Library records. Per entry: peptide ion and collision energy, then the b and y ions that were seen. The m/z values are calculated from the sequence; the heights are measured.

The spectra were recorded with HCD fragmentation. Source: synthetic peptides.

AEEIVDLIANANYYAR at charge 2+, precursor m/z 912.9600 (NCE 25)
175.119	8	y1
201.087	16	b2
246.156	12	y2
330.130	43	b3
409.219	21	y3
443.214	39	b4
528.267	2	y9^2
542.282	23	b5
572.283	10	y4
657.309	22	b6
686.326	18	y5
748.399	1	y13^2
757.363	17	y6
770.393	45	b7
812.920	2	y14^2
871.406	50	y7
883.477	31	b8
942.443	100	y8
954.514	12	b9
1055.527	44	y9
1068.557	2	b10
1139.594	5	b11
1168.611	13	y10
1253.637	1	b12
1283.638	31	y11
1382.706	18	y12
1416.701	3	b13
1495.790	2	y13

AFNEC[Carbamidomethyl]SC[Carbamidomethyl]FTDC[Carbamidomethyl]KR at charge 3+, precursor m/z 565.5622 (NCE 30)
175.119	12	y1
219.113	24	b2
232.126	3	y3^2
303.214	3	y2
333.156	6	b3
413.697	3	y6^2
463.245	14	y3
493.713	9	y7^2
537.229	18	y8^2
578.271	12	y4
617.244	49	y9^2
679.319	23	y5
681.765	29	y10^2
738.787	100	y11^2
812.321	8	y12^2
826.388	22	y6
986.418	16	y7
1073.450	22	y8
1233.481	10	y9

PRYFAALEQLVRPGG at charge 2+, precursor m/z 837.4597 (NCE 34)
230.114	80	y3
254.161	100	b2
386.215	20	y4
485.283	20	y5
538.780	20	b9^2
706.367	20	b6
722.907	100	b12^2
726.426	60	y7
855.468	40	y8
948.494	60	b8
968.552	20	y9
1039.589	40	y10
1076.552	40	b9
1110.627	60	y11
1257.695	40	y12
1420.758	80	y13